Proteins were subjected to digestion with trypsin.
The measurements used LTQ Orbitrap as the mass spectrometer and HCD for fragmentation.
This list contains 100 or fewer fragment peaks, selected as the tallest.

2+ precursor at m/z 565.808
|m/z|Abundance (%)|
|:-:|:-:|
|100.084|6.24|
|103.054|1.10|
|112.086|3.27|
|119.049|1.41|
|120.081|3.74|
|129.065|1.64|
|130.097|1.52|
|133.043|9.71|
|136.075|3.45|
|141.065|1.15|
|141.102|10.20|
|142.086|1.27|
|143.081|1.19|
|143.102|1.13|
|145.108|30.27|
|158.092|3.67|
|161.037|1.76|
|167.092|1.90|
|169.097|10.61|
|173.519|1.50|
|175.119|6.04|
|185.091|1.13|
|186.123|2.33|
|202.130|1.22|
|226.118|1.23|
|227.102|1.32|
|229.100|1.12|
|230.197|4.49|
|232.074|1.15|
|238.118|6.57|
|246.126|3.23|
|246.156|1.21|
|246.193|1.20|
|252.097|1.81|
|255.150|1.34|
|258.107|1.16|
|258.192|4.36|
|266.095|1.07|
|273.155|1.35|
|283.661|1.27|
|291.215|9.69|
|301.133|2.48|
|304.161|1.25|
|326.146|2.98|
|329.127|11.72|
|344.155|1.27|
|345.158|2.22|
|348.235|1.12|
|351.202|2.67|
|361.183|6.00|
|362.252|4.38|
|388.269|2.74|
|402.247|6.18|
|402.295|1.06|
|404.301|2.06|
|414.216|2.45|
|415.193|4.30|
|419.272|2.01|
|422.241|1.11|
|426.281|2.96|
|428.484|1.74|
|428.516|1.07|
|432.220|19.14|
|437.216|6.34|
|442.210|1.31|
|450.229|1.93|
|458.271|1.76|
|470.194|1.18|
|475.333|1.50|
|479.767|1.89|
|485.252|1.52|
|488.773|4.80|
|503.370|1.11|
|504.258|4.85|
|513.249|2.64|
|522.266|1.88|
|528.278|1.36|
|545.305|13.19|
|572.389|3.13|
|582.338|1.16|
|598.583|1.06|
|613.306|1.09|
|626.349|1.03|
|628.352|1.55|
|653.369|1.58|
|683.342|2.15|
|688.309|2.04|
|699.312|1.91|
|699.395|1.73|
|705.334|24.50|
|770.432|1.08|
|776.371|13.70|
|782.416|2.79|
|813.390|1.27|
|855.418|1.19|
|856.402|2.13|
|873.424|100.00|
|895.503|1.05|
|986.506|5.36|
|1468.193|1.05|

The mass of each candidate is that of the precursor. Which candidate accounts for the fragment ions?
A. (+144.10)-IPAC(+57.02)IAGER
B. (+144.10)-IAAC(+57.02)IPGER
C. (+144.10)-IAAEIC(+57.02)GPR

(+144.10)-IPAC(+57.02)IAGER, candidate A. In terms of matched b and y ions, the counts are 14 for A, 7 for B and 4 for C.

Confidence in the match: 99%
Labelled peaks:
* 175.119 = y1
* 304.161 = y2
* 361.183 = y3
* 432.220 = y4
* 545.305 = y5
* 273.155 = y5++
* 705.334 = y6
* 776.371 = y7
* 873.424 = y8
* 437.216 = y8++
* 258.192 = b1
* 426.281 = b3
* 699.395 = b5
* 770.432 = b6
* 158.092 = y1-NH3
* 344.155 = y3-NH3
* 415.193 = y4-NH3
* 528.278 = y5-NH3
* 688.309 = y6-NH3
* 855.418 = y8-H2O
* 856.402 = y8-NH3
* 230.197 = a1
* 129.065 = int AG
* 141.102 = int PA-CO
* 169.097 = int PA
* 232.074 = int AC(+57.02)
* 258.107 = int AGE
* 329.127 = int PAC(+57.02)
* 345.158 = int AC(+57.02)I
* 442.210 = int PAC(+57.02)I
* 513.249 = int PAC(+57.02)IA
* 112.086 = immonium R-NH3
* 133.043 = immonium C(cam)
* 145.108 = whole tag